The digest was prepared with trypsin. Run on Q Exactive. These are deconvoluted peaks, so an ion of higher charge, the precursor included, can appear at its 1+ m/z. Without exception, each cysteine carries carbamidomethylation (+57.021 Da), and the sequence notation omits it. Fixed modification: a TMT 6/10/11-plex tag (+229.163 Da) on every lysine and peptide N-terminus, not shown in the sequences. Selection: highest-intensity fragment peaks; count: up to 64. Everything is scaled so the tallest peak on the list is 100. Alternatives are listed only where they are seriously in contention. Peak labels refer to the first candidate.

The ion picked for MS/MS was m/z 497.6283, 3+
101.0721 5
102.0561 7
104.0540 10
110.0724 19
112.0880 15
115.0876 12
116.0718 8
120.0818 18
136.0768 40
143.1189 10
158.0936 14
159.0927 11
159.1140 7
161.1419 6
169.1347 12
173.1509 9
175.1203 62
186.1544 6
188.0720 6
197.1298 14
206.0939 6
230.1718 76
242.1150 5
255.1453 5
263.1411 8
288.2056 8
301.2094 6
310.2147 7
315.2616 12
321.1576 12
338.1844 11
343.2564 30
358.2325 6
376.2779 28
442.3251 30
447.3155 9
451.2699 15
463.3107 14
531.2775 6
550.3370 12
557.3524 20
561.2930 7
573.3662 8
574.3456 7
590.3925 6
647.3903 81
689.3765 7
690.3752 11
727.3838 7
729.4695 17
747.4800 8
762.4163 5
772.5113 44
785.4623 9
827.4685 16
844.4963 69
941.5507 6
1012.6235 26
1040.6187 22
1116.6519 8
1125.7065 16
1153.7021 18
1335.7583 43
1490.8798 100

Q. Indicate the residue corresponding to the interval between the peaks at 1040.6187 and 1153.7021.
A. Between the peaks lies a gap of 113.0834, matching leucine or isoleucine (L/I), for which the residue mass is 113.0841.

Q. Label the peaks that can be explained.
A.
- 175.1203: y1 +R
- 338.1844: y2 +Y
- 451.2699: y3 +L
- 550.3370: y4 +V
- 647.3903: y5 +P
- 762.4163: y6 +D
- 343.2564: b1 +I
- 442.3251: b2 +V
- 573.3662: b3 +M
- 729.4695: b4 +R
- 844.4963: b5 +D
- 941.5507: b6 +P
- 1040.6187: b7 +V
- 1153.7021: b8 +L
- 158.0936: y1-NH3
- 321.1576: y2-NH3
- 827.4685: b5-NH3
- 315.2616: a1
- 1012.6235: a7
- 1125.7065: a8
- 1490.8798: precursor
- 169.1347: int PV-CO
- 197.1298: int PV
- 310.2147: int PVL
- 104.0540: immonium M
- 112.0880: immonium R-NH3
- 136.0768: immonium Y
- 230.1718: tag ion

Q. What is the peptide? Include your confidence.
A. {"IVMRDPVLYR": "confident, 99%"}

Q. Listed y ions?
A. y1, y2, y3, y4, y5 and y6.

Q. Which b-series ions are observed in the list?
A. b1, b2, b3, b4, b5, b6, b7 and b8.